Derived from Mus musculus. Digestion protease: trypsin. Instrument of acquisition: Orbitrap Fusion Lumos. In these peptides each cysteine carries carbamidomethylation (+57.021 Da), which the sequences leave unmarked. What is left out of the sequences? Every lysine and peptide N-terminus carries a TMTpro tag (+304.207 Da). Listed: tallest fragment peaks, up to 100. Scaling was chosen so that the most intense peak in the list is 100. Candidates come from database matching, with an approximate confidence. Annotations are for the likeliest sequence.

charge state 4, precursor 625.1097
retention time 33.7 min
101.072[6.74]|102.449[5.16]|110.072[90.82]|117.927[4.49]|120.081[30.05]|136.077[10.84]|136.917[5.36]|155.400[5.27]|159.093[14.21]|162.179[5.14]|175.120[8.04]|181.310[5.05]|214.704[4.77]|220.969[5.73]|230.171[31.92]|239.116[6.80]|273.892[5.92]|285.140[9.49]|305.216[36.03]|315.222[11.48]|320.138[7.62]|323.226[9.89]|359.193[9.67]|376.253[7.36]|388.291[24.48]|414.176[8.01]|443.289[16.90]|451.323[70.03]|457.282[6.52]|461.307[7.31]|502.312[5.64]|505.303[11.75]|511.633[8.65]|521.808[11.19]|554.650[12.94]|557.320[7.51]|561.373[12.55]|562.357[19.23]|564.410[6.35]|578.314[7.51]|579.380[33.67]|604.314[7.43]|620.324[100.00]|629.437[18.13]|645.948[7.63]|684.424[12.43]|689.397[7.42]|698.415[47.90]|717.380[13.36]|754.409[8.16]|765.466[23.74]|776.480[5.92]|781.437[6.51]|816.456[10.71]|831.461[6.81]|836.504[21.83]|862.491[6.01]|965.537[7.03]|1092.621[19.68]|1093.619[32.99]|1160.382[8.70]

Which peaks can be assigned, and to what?
y1 at 451.323 | y2 at 579.380 | y3 at 765.466 | y4 at 836.504 | y5 at 965.537 | b1 at 376.253 | b2 at 505.303 | b3 at 620.324 | b4 at 717.380 | b5 at 816.456 | b7 2+ at 698.415 | b8 3+ at 511.633 | b9 2+ at 831.461 | b9 3+ at 554.650 | b10 3+ at 578.314 | y2-H2O at 561.373 | y2-NH3 at 562.357 | b7-H2O 2+ at 689.397 | int(PVK) at 629.437 | imm. Q at 101.072 | imm. H at 110.072 | imm. F at 120.081 | imm. W at 159.093 | intact tag at 305.216

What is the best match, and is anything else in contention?
AEDPVKFHEAWQK
Conf.: 99%

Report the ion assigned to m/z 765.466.
m/z 765.466 is labelled y3, which refers to the last 3 residues (WQK), charge 1+.

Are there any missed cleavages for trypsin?
1 missed: after K6.